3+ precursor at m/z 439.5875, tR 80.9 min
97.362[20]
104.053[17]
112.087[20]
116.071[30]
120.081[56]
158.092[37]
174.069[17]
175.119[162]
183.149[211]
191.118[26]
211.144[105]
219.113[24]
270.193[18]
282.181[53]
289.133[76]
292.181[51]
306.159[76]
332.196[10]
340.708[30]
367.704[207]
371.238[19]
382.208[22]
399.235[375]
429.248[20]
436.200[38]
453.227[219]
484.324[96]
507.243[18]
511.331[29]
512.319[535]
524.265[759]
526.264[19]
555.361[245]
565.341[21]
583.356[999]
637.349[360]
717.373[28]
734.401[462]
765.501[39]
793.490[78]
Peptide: RIEIAPLAFMR (prob. 99%)
Modified residues: none | Mass error: -2.1 ppm | Matched intensity: 98% | Bonds covered: 9 of 10 | Order not shown by the fragments: R1-I2
Ions assigned:
97.362[20] (none)
104.053[17] (imm M)
112.087[20] (imm R-NH3)
116.071[30] (none)
120.081[56] (imm F)
158.092[37] (y(1)-NH3)
174.069[17] (none)
175.119[162] (y(1))
183.149[211] (int. PL-CO)
191.118[26] (b(3)-H2O^2)
211.144[105] (int. PL)
219.113[24] (int. AF)
270.193[18] (b(2))
282.181[53] (int. IAP)
289.133[76] (y(2)-NH3)
292.181[51] (b(5)^2)
306.159[76] (y(2))
332.196[10] (b(6)-NH3^2)
340.708[30] (b(6)^2)
367.704[207] (y(6)^2)
371.238[19] (a(3))
382.208[22] (b(3)-NH3)
399.235[375] (b(3))
429.248[20] (int. PLAF)
436.200[38] (y(3)-NH3)
453.227[219] (y(3))
484.324[96] (a(4))
507.243[18] (y(4)-NH3)
511.331[29] (none)
512.319[535] (b(4))
524.265[759] (y(4))
526.264[19] (none)
555.361[245] (a(5))
565.341[21] (b(5)-H2O)
583.356[999] (b(5))
637.349[360] (y(5))
717.373[28] (y(6)-NH3)
734.401[462] (y(6))
765.501[39] (a(7))
793.490[78] (b(7))

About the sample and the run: Organism(s): Paracoccus denitrificans SD1. Conditions of this sample: material: cells. The digest was prepared with trypsin. Peptides were fragmented with HCD and the spectra were recorded on Orbitrap Exploris 480.